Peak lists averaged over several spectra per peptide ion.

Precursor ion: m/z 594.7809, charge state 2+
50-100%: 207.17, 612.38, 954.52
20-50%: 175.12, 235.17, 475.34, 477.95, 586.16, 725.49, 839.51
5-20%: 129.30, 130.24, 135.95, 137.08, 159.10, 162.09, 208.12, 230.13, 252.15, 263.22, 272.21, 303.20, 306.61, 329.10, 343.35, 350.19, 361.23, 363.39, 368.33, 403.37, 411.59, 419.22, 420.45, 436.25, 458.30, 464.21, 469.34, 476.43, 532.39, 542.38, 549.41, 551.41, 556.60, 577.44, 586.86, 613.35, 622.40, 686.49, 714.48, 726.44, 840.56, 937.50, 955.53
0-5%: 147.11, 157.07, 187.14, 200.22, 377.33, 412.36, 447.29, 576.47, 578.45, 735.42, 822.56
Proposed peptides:
1. SFDNLHNWR 99%
PTMs: none
Formula: C53H73N17O15
Bonds covered: 8 of 8
Peak assignments:
- y1+, 175.12
- y2+, 361.23
- y3+, 475.34
- y4+, 612.38
- y5+, 725.49
- y5++, 363.39
- y6+, 839.51
- y6++, 420.45
- y7+, 954.52
- y7++, 477.95
- y8++, 551.41
- b2+, 235.17
- b3+, 350.19
- b4+, 464.21
- b5+, 577.44
- b6+, 714.48
- y2-H2O+, 343.35
- y3-NH3+, 458.30
- y6-NH3+, 822.56
- y7-NH3+, 937.50
- b4-NH3+, 447.29
- a2+, 207.17
- a4+, 436.25
- precursor-H2O++, 586.16
- W immonium, 159.10
- y3+ isotope, 476.43
- b5+ isotope, 578.45
- y4+ isotope, 613.35
- y5+ isotope, 726.44
- y6+ isotope, 840.56
- y7+ isotope, 955.53

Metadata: Biological source: Zea mays. Ion dissociation was performed by HCD. The fragment scans are low resolution (about ±0.5 m/z).